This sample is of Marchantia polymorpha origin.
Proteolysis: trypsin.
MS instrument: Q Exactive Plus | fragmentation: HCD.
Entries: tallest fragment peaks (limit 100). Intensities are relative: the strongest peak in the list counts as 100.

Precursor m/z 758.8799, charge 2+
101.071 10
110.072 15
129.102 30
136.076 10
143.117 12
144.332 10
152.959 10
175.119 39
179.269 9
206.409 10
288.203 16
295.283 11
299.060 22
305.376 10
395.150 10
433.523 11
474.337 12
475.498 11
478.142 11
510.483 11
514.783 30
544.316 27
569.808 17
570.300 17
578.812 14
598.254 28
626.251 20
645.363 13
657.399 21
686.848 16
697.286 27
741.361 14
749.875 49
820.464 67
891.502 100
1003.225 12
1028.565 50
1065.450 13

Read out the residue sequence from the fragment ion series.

The neutral mass calculated from the precursor m/z 758.8799 and charge 2+ is 1515.745 Da.

The y series goes from the C-terminus, and its starting value is water plus a proton (19.018):
y1 175.119: +156.101 = R
y2 288.203: +113.084 = L/I
y4 544.316: +256.113 = possibly Q + Q
y5 657.399: +113.083 = L/I
y6 820.464: +163.065 = Y
y7 891.502: +71.038 = A
y8 1028.565: +137.063 = H
Delta mass, final y ion to intact peptide (MH+): 488.19 = a stretch that the mass alone does not identify

Beginning at a proton (1.007), read the b ions from the N-terminus:
b(n) 626.251: +625.244 = a stretch that the mass alone does not identify
b(n) 697.286: +71.035 = A

Combined: [gap 488.19]HAYL[gap 256.113]LR. These steps give only the mass of each gap. Leu and Ile weigh the same, so both are written L.

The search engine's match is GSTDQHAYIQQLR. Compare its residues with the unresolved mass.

GSTDQ accounts for the 488.19 gap (calc. 488.187).
QQ accounts for the 256.113 gap (calc. 256.117).
Calculated mass 1515.743 Da; observed 1515.745 Da.

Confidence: almost certain, 99%
Assigned peaks: 891.502 y7 | 820.464 y6 | 1028.565 y8 | 749.875 precursor-H2O++ | 175.119 y1 | 514.783 y8++ | 598.254 a6 | 697.286 b7 | 544.316 y4 | 657.399 y5 | 626.251 b6 | 570.300 y9-NH3++ | 686.848 y11++ | 288.203 y2 | 110.072 immonium H | 578.812 y9++ | 136.076 immonium Y | 101.071 immonium Q